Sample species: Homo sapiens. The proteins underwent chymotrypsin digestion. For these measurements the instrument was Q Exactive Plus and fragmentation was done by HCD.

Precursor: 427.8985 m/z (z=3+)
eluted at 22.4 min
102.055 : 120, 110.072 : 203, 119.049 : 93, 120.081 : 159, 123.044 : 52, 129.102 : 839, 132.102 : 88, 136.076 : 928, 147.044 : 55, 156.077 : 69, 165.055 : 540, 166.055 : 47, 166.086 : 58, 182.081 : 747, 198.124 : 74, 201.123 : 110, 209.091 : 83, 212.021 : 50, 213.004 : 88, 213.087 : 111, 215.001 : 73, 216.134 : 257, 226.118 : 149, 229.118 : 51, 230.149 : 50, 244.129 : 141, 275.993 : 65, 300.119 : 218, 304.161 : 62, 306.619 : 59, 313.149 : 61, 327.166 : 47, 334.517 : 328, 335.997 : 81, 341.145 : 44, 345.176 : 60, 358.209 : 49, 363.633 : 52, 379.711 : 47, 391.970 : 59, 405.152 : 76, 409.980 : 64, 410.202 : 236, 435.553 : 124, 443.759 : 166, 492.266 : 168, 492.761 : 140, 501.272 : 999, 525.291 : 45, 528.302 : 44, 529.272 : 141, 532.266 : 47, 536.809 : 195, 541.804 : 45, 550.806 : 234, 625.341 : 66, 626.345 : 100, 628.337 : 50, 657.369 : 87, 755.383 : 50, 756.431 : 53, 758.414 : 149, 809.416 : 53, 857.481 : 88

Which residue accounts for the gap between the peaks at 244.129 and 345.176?
The interval measures 101.047 and matches threonine (T), residue mass 101.048.

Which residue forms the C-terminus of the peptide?
Y = tyrosine.

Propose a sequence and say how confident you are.
DKTKSGRIDVY
Posterior probability: 98%

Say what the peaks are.
501.272 -> b9++ | 136.076 -> Y immonium | 182.081 -> y1 | 216.134 -> a2 | 550.806 -> b10++ | 492.266 -> b9-H2O++ | 443.759 -> b8++ | 226.118 -> b2-H2O | 244.129 -> b2 | 492.761 -> b9-NH3++ | 201.123 -> int ID-CO | 345.176 -> b3 | 809.416 -> y7 | 229.118 -> int ID | 230.149 -> int KT | 327.166 -> b3-H2O | 541.804 -> b10-H2O++

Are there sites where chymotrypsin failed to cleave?
Zero.

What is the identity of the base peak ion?
Identity of m/z 501.272: b9++ - the first 9 residues (DKTKSGRID), charge 2+.

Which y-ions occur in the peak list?
y1 and y7.